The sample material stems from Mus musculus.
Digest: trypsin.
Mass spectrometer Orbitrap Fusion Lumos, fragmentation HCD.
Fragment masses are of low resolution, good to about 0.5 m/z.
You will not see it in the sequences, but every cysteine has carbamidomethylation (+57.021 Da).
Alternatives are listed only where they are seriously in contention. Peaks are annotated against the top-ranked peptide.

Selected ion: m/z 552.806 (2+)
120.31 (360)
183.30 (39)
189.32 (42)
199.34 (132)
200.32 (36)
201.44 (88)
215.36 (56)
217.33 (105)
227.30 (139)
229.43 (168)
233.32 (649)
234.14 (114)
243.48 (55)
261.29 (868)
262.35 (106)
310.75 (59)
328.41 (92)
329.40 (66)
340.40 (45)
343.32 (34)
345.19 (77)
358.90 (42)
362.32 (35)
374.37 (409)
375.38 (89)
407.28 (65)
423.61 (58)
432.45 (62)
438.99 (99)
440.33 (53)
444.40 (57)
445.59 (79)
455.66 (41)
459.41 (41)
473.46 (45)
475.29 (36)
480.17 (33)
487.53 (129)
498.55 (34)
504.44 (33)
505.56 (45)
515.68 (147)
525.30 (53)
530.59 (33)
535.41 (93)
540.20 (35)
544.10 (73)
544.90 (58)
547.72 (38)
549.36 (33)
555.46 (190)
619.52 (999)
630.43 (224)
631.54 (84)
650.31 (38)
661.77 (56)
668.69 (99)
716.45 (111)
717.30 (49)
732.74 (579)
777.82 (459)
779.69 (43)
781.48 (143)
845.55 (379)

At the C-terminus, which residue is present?
The residue is arginine (R).

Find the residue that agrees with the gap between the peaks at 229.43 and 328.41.
Delta = 98.98; match: valine (V) (residue mass 99.07).

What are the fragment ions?
y_5 = 515.68, y_6 +D = 630.43, y_7 +F = 777.82, y_8^2 +V = 438.99, b_2 +LD = 229.43, b_3 +V = 328.41, b_6 +FDA = 661.77, y_5-NH3 = 498.55, y_9-H2O^2 = 487.53, a_2 = 201.44, immonium F = 120.31, y_6 13C = 631.54

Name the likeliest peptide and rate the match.
LDVFDAVVAR
How sure: 99%

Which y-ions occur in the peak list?
y5, y6, y7 and y8.

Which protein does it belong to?
High affinity choline transporter 1 (Slc5a7, Q8BGY9), residues 511 to 520.